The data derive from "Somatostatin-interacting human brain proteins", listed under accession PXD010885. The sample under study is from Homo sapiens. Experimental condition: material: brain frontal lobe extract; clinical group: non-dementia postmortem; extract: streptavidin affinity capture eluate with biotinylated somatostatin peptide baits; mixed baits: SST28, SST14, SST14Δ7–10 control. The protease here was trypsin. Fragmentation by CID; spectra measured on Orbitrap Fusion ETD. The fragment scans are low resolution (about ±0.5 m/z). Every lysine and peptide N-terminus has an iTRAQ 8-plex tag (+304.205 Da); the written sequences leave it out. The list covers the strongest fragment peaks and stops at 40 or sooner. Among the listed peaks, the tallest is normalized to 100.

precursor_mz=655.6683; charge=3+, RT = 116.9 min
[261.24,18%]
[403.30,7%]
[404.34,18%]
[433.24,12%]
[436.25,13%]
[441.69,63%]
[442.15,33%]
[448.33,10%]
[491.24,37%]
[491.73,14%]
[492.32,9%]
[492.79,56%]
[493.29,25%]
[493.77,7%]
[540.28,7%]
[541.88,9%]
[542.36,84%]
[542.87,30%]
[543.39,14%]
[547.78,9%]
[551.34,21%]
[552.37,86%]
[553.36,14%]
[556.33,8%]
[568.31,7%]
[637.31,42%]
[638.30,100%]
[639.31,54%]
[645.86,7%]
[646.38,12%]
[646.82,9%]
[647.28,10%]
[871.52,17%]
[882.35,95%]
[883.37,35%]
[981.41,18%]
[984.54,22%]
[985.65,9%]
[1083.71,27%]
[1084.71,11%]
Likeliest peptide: VPQLEIVPNS(ph)AEER
P(correct): 85%
Theoretical neutral mass: 1963.9923 Da
Backbone bonds with an ion: 5 of 13
Precursor neutral mass: 1963.983 Da
Fragment ions:
404.34: b1
433.24: y3
436.25: b5++
441.69: y7++
491.24: y8++
492.79: b6++
542.36: b7++
547.78: y9++
871.52: b5
882.35: y7
883.37: y7 13C
981.41: y8
984.54: b6
985.65: b6 13C
1083.71: b7
1084.71: b7 13C